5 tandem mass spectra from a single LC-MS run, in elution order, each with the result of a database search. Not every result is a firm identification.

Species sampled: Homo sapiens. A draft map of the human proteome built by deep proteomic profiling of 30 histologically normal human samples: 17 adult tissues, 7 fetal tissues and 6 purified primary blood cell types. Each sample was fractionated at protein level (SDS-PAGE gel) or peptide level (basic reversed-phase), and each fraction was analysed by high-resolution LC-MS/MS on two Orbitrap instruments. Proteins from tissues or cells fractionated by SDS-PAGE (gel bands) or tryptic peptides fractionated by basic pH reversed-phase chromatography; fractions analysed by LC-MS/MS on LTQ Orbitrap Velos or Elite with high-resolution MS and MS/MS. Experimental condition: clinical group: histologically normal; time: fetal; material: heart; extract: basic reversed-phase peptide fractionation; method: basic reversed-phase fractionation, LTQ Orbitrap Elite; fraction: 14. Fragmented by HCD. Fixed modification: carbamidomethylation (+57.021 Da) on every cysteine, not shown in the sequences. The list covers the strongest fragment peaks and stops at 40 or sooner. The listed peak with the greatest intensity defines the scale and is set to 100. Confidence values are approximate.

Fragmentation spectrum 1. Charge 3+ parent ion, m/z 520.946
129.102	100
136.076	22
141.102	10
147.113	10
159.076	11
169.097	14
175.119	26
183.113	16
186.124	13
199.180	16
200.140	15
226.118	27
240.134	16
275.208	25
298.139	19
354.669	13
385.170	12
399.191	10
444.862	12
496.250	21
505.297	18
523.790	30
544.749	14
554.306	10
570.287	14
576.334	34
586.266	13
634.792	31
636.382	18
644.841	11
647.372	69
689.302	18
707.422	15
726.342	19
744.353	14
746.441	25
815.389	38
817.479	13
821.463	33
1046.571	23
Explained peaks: 147.113: y1, 275.208: y2, 505.297: y4, 576.334: y5, 647.372: y6, 746.441: y7, 817.479: y8, 644.841: y13 2+, 570.287: b6, 744.353: b8, 815.389: b9, 129.102: y1-H2O, 726.342: b8-H2O, 399.191: b9-H2O 2+, 298.139: int(PAE), 385.170: int(PAES)
Peptide: SGKPAESSAVAATEKK
Conf.: confident
Other contenders: none in contention

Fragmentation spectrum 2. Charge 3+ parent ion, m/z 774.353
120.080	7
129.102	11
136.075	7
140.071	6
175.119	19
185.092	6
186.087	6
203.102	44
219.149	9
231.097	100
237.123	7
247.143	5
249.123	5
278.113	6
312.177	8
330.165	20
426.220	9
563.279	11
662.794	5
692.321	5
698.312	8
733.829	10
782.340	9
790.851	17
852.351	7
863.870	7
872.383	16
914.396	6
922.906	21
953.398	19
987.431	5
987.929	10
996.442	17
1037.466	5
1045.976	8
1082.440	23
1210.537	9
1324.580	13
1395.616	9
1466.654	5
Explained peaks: 175.119: y1, 312.177: y2, 426.220: y3, 563.279: y4, 692.321: y5, 852.351: y6, 953.398: y7, 1082.440: y8, 1210.537: y9, 1324.580: y10, 662.794: y10 2+, 1395.616: y11, 698.312: y11 2+, 1466.654: y12, 733.829: y12 2+, 790.851: y13 2+, 872.383: y14 2+, 922.906: y15 2+, 996.442: y16 2+, 1045.976: y17 2+, 231.097: b2, 330.165: b3, 782.340: y13-NH3 2+, 863.870: y14-NH3 2+, 914.396: y15-NH3 2+, 987.431: y16-H2O 2+, 987.929: y16-NH3 2+, 1037.466: y17-NH3 2+, 203.102: a2, 186.087: int(NA), 219.149: int(VF-CO), 247.143: int(VF), 249.123: int(FT), 278.113: int(YN), 120.080: Imm-F, 136.075: Imm-Y
Peptide: TEVFTYNAANKETCEHNHR
Conf.: confident
Other contenders: none in contention

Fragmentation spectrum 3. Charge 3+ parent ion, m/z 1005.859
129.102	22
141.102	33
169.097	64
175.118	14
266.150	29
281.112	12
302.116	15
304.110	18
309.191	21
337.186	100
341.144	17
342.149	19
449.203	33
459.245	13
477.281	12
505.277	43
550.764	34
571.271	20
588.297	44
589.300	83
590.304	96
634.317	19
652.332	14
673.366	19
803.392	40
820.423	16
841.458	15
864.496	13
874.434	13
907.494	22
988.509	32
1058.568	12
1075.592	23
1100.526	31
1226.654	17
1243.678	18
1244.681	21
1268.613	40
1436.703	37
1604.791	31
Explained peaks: 281.112: y2, 449.203: y4, 803.392: y7, 874.434: y8, 1100.526: y10, 550.764: y10 2+, 1268.613: y12, 1436.703: y14, 1604.791: y16, 907.494: b9, 1075.592: b11, 1243.678: b13, 1058.568: b11-NH3, 1226.654: b13-NH3, 266.150: int(PAP), 337.186: int(PAPA), 505.277: int(PAPAPA), 652.332: int(PEAPKE), 1244.681: b13 iso1
Peptide: (+43.01)-KEAAKPAPAPAPAPAPAPAPAPEAPKEPAFD
Conf.: fairly confident
Other contenders: none in contention

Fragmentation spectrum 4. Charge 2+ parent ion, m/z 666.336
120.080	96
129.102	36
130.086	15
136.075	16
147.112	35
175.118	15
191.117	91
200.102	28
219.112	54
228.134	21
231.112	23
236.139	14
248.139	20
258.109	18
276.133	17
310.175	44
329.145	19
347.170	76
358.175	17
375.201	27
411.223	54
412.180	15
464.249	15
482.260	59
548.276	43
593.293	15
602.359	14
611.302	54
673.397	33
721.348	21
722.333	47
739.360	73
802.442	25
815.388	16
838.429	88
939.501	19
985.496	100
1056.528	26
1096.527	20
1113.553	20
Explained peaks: 147.112: y1, 310.175: y2, 411.223: y3, 482.260: y4, 611.302: y5, 739.360: y6, 838.429: y7, 985.496: y8, 1113.553: y9, 219.112: b2, 347.170: b3, 129.102: y1-H2O, 130.086: y1-NH3, 464.249: y4-H2O, 593.293: y5-H2O, 721.348: y6-H2O, 722.333: y6-NH3, 1096.527: y9-NH3, 548.276: y9-H2O 2+, 191.117: a2, 200.102: int(AQ), 228.134: int(VQ), 248.139: int(QF-CO), 258.109: int(QE), 276.133: int(QF), 329.145: int(QEA), 375.201: int(QFV), 120.080: Imm-F, 136.075: Imm-Y
Peptide: FAQFVQEATYK
Conf.: confident
Other contenders: none in contention

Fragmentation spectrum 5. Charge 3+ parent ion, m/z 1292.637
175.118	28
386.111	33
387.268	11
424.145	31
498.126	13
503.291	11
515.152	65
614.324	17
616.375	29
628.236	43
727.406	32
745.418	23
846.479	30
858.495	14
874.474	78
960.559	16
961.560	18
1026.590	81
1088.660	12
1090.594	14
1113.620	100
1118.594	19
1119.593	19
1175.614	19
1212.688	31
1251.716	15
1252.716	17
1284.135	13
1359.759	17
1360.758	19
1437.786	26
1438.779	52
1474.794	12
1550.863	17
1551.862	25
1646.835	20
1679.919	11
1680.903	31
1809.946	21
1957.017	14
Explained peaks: 175.118: y1, 503.291: y5, 616.375: y6, 745.418: y7, 858.495: y8, 1026.590: y10, 1113.620: y11, 1212.688: y12, 1359.759: y13, 1474.794: y14, 1646.835: y16, 614.324: b5, 727.406: b6, 874.474: b7, 1118.594: b9, 1175.614: b10, 846.479: a7, 1090.594: a9, 1119.593: b9 iso1, 1360.758: y13 iso1
Peptide: LSRQELFPFGPGQGDLELEDGDDFVSPALELSGALR with an M+1 precursor
Conf.: tentative
Other contenders: LSRQELFPFGPGQ(+0.98)GDLELEDGDDFVSPALELSGALR [tentative]